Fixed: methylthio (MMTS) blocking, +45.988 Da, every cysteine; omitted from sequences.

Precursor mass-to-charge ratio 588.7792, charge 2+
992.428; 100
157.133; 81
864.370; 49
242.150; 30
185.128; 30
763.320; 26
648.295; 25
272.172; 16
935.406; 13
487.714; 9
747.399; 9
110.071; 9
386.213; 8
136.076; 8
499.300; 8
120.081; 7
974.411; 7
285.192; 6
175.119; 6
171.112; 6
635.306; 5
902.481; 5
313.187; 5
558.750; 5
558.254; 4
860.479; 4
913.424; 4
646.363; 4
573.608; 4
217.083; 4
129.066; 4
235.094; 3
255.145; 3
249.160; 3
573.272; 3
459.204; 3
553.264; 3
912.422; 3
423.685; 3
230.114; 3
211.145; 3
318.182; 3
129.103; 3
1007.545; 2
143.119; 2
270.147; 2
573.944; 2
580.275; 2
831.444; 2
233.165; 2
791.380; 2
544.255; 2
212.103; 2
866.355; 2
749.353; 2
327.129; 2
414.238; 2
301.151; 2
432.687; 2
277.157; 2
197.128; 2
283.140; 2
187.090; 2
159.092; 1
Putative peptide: ALGATDCLNPR (confident, 99%)
Molecular formula: C47H81N15O16S2
Mass error: +1.0 ppm
Explained intensity: 79%
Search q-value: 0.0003
Neutral mass: 1175.544 Da
Explained peaks: 992.428 is y9, 157.133 is a2, 864.370 is y7, 242.150 is b3, 185.128 is b2, 763.320 is y6, 648.295 is y5, 272.172 is y2, 935.406 is y8, 487.714 is y9-H2O++, 386.213 is y3, 499.300 is y4, 974.411 is y9-H2O, 285.192 is a4, 175.119 is y1, 171.112 is int(LG), 313.187 is b4, 217.083 is int(TD), 129.066 is int(GA), 255.145 is y2-NH3, 459.204 is y8-H2O++, 553.264 is y10++, 423.685 is y7-H2O++, 230.114 is int(GAT), 143.119 is int(LG-CO), 544.255 is y10-H2O++, 212.103 is int(NP), 414.238 is b5, 432.687 is y7++

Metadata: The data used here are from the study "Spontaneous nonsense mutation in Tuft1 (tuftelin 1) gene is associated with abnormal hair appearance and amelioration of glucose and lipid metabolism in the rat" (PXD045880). The sample was obtained from Rattus norvegicus. Conditions of this sample: strain: BXH6 recombinant inbred; material: liver; genotype: Tuft1 nonsense mutant. The protease used was trypsin. Instrument used: Orbitrap Exploris 480. Fragmentation used: HCD.